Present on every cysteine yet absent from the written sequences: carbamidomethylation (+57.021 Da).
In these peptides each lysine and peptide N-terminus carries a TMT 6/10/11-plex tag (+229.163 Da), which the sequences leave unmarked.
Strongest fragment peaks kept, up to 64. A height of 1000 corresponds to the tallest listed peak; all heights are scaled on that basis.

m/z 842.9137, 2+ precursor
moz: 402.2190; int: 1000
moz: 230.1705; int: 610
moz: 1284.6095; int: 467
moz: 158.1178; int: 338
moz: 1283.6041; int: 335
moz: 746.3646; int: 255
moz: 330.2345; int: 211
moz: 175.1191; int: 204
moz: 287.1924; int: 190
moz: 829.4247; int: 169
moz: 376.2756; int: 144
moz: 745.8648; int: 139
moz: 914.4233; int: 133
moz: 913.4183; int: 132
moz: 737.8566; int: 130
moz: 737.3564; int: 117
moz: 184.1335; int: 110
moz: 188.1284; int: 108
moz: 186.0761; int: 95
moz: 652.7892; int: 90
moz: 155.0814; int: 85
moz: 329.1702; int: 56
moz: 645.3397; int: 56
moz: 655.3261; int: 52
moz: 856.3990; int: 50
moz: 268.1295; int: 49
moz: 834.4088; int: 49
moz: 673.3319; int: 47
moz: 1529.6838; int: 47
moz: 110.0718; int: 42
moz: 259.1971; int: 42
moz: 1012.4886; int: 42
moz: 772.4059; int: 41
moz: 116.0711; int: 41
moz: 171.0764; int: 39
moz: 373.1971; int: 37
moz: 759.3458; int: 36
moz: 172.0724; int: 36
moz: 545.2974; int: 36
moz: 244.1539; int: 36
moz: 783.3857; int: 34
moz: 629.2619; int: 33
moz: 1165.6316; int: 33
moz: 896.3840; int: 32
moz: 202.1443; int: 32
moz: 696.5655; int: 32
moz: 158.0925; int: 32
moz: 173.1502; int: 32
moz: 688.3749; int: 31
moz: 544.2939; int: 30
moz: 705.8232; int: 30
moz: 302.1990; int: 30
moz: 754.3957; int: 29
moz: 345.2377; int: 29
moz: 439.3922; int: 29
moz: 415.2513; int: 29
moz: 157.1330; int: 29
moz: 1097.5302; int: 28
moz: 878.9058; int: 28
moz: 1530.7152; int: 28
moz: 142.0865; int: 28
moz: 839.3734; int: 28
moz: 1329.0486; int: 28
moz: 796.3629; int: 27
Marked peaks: [(175.1191, "y_1 +R"), (759.3458, "y_7"), (856.3990, "y_8 +P"), (913.4183, "y_9 +G"), (1012.4886, "y_10 +V"), (1283.6041, "y_13 +P(ox)GT"), (287.1924, "b_1 +G"), (402.2190, "b_2 +D"), (673.3319, "b_5 +P(ox)GT"), (772.4059, "b_6 +V"), (829.4247, "b_7 +G"), (158.0925, "y_1-NH3"), (839.3734, "y_8-NH3"), (655.3261, "b_5-H2O"), (754.3957, "b_6-H2O"), (259.1971, "a_1"), (645.3397, "a_5"), (268.1295, "int(GPP(ox))"), (230.1705, "intact tag"), (914.4233, "y_9 13C"), (1284.6095, "y_13 13C")]
Plausible peptides:
1. GDP(ox)GTVGPP(ox)GPMGER [45%]
2. GDP(ox)GTVGPPGPM(ox)GER [25%]
3. another sequence or form [30%]
Same sequence; the site is what is uncertain.
Observed mass: 1683.813 Da

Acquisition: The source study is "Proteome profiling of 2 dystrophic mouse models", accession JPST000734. The origin of the sample is Mus musculus. The protein sample was treated with trypsin for digestion. Measured on Q Exactive (HCD).